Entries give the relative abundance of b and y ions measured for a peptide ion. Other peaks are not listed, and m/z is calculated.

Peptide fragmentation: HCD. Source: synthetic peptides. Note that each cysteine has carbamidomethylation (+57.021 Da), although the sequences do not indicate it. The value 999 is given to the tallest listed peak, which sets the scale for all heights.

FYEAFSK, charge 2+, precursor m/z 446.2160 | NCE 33
```
[147.113, 276] [y1]
[234.145, 999] [y2]
[311.139, 110] [b2]
[381.213, 572] [y3]
[440.182, 25] [b3]
[452.250, 526] [y4]
[581.293, 921] [y5]
[744.356, 654] [y6]
```

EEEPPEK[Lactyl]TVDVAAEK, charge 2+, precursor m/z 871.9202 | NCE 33
```
[147.113, 57] [y1]
[259.092, 65] [b2]
[276.155, 45] [y2]
[347.193, 65] [y3]
[388.135, 15] [b3]
[418.230, 71] [y4]
[485.188, 2] [b4]
[517.298, 82] [y5]
[581.304, 3] [y10 2+]
[629.830, 187] [y11 2+]
[632.325, 53] [y6]
[678.356, 999] [y12 2+]
[711.283, 3] [b6]
[731.393, 40] [y7]
[832.441, 128] [y8]
[911.399, 12] [b7]
[1032.557, 82] [y9]
[1161.600, 41] [y10]
[1258.652, 171] [y11]
[1355.705, 148] [y12]
[1484.748, 7] [y13]
```

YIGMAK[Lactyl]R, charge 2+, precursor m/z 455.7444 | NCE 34
```
[175.119, 148] [y1]
[277.155, 29] [b2]
[289.160, 3] [y4 2+]
[334.176, 27] [b3]
[375.235, 20] [y2]
[446.272, 61] [y3]
[577.313, 44] [y4]
[634.334, 999] [y5]
[747.418, 114] [y6]
```

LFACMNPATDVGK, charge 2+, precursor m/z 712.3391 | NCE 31
```
[147.113, 428] [y1]
[204.134, 229] [y2]
[261.160, 848] [b2]
[332.197, 177] [b3]
[344.187, 33] [y7 2+]
[418.230, 288] [y4]
[519.277, 251] [y5]
[546.744, 20] [y10 2+]
[582.263, 86] [y11 2+]
[590.314, 69] [y6]
[623.268, 40] [b5]
[655.797, 60] [y12 2+]
[687.367, 999] [y7]
[737.311, 29] [b6]
[801.410, 319] [y8]
[905.401, 56] [b8]
[1092.481, 151] [y10]
[1163.518, 516] [y11]
[1310.587, 19] [y12]
```